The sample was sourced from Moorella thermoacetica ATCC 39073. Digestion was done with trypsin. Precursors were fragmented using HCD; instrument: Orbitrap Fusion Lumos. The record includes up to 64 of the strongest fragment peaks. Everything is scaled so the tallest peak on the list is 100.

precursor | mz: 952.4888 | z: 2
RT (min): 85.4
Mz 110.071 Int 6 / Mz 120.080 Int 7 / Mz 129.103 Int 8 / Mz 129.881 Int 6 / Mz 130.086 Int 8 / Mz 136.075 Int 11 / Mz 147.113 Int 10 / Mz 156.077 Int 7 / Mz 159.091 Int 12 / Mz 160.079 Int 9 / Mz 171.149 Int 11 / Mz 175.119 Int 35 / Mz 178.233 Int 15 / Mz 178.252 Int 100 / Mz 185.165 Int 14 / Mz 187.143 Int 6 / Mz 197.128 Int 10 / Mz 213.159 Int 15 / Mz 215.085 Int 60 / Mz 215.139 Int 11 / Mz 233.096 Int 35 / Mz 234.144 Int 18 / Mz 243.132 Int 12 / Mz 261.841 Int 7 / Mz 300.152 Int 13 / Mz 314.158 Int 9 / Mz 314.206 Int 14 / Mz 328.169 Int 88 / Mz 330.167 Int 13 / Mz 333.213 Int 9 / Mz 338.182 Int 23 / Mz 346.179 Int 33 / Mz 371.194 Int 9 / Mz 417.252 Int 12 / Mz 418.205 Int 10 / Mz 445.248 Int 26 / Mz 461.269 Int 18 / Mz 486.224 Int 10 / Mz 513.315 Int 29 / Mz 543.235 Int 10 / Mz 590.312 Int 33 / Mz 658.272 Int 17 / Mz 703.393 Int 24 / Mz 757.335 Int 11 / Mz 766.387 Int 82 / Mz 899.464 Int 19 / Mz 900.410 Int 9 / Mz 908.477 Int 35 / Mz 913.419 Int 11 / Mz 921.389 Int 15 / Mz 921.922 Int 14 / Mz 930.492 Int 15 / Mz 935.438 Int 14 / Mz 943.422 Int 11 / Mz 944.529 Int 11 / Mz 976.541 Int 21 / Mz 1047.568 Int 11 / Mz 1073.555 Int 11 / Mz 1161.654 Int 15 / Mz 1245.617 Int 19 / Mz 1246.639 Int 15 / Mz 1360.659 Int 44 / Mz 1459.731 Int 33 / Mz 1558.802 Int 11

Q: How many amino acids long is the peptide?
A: The peptide has 17 residues.

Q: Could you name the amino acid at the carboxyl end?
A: Residue: lysine (K).

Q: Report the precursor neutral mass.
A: (m/z − 1.00728) × 2 = 1902.963 Da.

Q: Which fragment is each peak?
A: b3-H2O at 328.169, b2-H2O at 215.085, y12 at 1360.659, b2 at 233.096, y13 at 1459.731, y5 at 590.312, b3 at 346.179, b4 at 445.248, y6 at 703.393, y11 at 1245.617, y4 at 461.269, y2 at 234.144, int(TIV) at 314.206, a4 at 417.252, y8 at 944.529, y14 at 1558.802, y1 at 147.113, int(EQI) at 371.194, y3 at 333.213, y1-NH3 at 130.086, y1-H2O at 129.103

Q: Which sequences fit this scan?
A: MTIVVDGDEQIIEQVSK
Chance of being right: 99%

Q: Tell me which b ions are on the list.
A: b2, b3 and b4.

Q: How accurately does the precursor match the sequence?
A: theoretical_mz=952.4877; error=+1.2 ppm.

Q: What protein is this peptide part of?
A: Acetolactate synthase small subunit (Moth_2257, Q2RG95), residues 46 to 62.